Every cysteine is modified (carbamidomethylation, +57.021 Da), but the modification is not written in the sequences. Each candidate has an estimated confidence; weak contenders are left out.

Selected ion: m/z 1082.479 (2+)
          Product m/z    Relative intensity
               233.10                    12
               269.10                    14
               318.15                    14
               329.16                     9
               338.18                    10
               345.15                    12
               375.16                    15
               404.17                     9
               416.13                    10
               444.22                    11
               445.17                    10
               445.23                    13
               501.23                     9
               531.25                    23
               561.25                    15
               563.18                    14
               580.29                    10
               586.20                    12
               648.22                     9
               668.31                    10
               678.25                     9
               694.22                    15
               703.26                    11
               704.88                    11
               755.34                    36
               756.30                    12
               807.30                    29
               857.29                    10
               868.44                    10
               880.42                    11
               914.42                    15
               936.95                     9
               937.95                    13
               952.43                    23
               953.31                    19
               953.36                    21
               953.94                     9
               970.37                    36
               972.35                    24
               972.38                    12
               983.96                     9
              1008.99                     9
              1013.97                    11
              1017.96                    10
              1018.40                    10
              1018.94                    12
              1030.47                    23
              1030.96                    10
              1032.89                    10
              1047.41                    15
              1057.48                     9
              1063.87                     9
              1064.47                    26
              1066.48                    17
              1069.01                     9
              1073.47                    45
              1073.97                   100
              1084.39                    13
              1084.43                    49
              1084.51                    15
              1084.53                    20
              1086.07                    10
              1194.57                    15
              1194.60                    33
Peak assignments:
444.22  y4
531.25  y5
668.31  y6
755.34  y7
868.44  y8
1194.60  y11
880.42  y15++
952.43  y17++
1017.96  y18++
694.22  b6
807.30  b7
970.37  b8
233.10  a2
1073.47  p-H2O++
1073.97  p-NH3++
338.18  internal LSH
Candidates, best first:
* EMGSCEIYPQTLSHSPN(+0.98)GR (confidence 75%)
Measured neutral mass: 2162.943 Da

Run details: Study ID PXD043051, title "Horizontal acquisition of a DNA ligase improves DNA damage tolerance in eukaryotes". Sample source (organism): Adineta vaga. The sample: material: whole animal soluble protein extract. The digest was prepared with trypsin. The instrument in this experiment was timsTOF Pro.